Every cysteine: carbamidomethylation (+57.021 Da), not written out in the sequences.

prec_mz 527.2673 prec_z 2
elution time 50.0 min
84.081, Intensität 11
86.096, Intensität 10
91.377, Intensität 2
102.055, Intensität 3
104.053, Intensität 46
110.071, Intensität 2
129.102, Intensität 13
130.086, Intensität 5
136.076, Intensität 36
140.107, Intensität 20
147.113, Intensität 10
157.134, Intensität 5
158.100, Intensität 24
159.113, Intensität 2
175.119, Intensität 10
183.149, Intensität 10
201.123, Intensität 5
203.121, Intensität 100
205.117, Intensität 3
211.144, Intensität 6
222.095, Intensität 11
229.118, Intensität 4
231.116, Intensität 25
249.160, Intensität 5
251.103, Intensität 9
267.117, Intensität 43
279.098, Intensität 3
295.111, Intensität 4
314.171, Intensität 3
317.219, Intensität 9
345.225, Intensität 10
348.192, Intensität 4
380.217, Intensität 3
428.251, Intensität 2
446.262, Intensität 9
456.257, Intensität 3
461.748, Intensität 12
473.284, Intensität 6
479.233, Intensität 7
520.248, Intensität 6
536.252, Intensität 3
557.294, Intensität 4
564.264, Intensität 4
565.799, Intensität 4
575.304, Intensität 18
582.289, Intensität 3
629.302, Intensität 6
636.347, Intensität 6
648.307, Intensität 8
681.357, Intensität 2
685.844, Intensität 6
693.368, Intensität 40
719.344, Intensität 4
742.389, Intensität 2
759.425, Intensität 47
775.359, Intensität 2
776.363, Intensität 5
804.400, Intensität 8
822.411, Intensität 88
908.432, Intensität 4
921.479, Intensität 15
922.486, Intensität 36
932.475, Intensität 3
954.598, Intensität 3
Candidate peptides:
  MYK(+56.03)EEGLK, 90%
Molecular formula: C47H76N10O15S | Matched intensity: 40% | Backbone bonds with an ion: 6 of 7 | Source protein: Solute carrier family 25 member 3 (SLC25A3, Q00325) | Position in protein: 207-214 | Observed mass: 1052.520 Da
Fragment annotation: 147.113 y1 +K, 317.219 y3 +GL, 446.262 y4 +E, 575.304 y5 +E, 759.425 y6 +K(+56.03), 380.217 y6²⁺, 922.486 y7 +Y, 461.748 y7²⁺, 295.111 b2 +MY, 479.233 b3 +K(+56.03), 129.102 y1-H2O, 130.086 y1-NH3, 428.251 y4-H2O, 557.294 y5-H2O, 267.117 a2, 84.081 K-NH3 immonium, 86.096 L/I immonium, 102.055 E immonium, 104.053 M immonium, 136.076 Y immonium

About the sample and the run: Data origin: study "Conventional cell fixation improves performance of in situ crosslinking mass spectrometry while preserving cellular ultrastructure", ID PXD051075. Organisms in this study: Escherichia coli and Homo sapiens. Recorded for this sample: strain: A549; material: cells; treatment: 4% formaldehyde fixation; dose: 1 mM labeling reagent; time: 30 min labeling; medium: Ham's F-12K with 10% FBS. Protease: trypsin. Instrument: Orbitrap Eclipse; fragmentation: HCD.